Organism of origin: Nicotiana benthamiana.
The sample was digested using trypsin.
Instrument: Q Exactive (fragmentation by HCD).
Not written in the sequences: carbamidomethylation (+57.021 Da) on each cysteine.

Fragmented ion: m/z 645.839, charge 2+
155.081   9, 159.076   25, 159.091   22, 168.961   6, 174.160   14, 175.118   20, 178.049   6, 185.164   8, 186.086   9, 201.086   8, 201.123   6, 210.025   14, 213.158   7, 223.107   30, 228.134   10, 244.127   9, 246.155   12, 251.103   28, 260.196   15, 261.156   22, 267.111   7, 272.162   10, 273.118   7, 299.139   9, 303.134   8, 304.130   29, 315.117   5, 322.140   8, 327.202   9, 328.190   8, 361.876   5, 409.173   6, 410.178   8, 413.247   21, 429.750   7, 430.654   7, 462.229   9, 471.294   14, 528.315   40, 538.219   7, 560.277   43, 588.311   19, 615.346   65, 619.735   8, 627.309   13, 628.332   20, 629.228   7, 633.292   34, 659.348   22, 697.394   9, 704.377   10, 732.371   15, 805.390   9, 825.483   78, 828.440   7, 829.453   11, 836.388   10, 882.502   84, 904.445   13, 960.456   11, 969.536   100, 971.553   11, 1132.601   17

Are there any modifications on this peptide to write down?
Modifications to report: none.

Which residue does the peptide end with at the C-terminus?
Residue: lysine (K).

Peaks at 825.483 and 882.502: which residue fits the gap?
The two peaks differ by 57.019; this matches glycine (G), residue mass 57.021.

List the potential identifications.
ASYSGPLSGPLNK
How sure: very high

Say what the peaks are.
{"155.081": "internal GP", "159.076": "b(2)", "201.123": "internal LS", "223.107": "internal SY-CO", "228.134": "internal LN", "244.127": "y(2)-NH3", "251.103": "internal SY", "261.156": "y(2)", "304.130": "b(3)-H2O", "322.140": "b(3)", "409.173": "b(4)", "413.247": "y(8) 2+", "471.294": "y(4)", "528.315": "y(5)", "615.346": "y(6)", "825.483": "y(8)", "882.502": "y(9)", "969.536": "y(10)", "1132.601": "y(11)"}